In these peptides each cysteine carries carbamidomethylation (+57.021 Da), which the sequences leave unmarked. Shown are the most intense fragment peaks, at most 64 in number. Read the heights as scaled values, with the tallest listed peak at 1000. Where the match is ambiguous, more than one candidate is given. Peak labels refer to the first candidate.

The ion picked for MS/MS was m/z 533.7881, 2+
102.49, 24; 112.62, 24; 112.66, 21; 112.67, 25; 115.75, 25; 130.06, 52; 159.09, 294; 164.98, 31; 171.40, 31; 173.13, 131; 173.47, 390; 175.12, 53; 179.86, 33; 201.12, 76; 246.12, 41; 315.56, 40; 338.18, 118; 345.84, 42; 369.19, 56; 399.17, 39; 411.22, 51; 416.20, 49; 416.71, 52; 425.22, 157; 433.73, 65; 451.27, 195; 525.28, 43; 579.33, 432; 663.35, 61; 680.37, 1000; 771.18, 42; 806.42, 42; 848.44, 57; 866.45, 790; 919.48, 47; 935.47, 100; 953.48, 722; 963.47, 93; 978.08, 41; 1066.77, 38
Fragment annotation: 175.12 is y1, 338.18 is y2, 451.27 is y3, 579.33 is y4, 680.37 is y5, 866.45 is y6, 433.73 is y6^2+, 953.48 is y7, 201.12 is b2, 663.35 is y5-17, 848.44 is y6-18, 425.22 is y6-17^2+, 935.47 is y7-18, 369.19 is b3-18, 173.13 is a2, 159.09 is imm W
Ranked matches:
* LSWTQLYR (confidence 99%)
Mods: none | Formula: C50H75N13O13 | Calculated monoisotopic mass: 1065.5607 Da | Intensity explained: 77% | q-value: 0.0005 | Measured neutral mass: 1065.562 Da | Residues the ladder does not order: none

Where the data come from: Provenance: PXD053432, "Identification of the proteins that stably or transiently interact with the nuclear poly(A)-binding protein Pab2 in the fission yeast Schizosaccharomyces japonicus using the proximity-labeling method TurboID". The biological source of the sample is Schizosaccharomyces japonicus. Cells lysed in RIPA buffer; biotinylated proteins captured on streptavidin beads, trypsin-digested, desalted on SOLAµ plates; label-free nanoLC-MS/MS (Easy-nLC 1200, 60-min C18 gradient) on Orbitrap Fusion; MaxQuant search. Sample conditions: material: vegetative cells; genotype: parental strain (untagged); treatment: no bait (parental control); extract: streptavidin enrichment of biotinylated proteins. Enzymatic digestion was performed using trypsin. For these measurements the instrument was Orbitrap Fusion and fragmentation was done by HCD.